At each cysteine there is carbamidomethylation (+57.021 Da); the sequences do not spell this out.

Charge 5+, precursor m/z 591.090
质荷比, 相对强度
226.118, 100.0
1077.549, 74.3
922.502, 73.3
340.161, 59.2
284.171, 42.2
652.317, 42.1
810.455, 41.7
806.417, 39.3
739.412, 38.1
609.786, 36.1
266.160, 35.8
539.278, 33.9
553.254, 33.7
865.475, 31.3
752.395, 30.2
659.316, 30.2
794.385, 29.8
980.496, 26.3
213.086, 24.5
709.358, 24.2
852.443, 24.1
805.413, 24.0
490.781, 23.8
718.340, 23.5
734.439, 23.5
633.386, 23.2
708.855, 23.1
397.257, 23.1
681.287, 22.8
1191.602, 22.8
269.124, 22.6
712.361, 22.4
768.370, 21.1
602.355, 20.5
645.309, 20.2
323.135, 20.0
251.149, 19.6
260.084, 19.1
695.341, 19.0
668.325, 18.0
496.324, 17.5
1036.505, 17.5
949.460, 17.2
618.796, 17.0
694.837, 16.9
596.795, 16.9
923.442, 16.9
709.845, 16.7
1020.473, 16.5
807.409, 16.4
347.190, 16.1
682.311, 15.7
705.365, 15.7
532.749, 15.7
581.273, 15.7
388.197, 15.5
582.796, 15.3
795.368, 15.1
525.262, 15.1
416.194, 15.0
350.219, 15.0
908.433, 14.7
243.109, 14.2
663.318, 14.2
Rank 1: VPGNFHVSTHSATAQ[Deamidated]PQNPDMTHVIHK
Certainty: likely, 80%
Precursor neutral mass: 2950.414 Da
Fragment annotation:
y2 284.17
y3 397.26
y4 496.32
y5 633.39
y6 734.44
y7 865.48
y8 980.50
y9 1077.55
y9++ 539.28
y10 1191.60
y12++ 708.86
b6 652.32
b13++ 668.33
b15++ 768.37
y2-H2O 266.16
b13-H2O++ 659.32
b14-H2O++ 694.84
b14-NH3++ 695.34
int. PGN 269.12
int. PQN 340.16
int. HVI 350.22
int. PGNF 416.19
int. PGNFH 553.25
y12++ isotope 709.36

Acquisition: The sample was prepared from Homo sapiens. Sample details: material: colon mucosa biopsy (sigmoid); clinical group: ulcerative colitis (non-inflamed tissue); method: nanoLC C18, Q Exactive Plus, positive DDA, label-free. Protein cleavage by trypsin. Peptides were fragmented with HCD.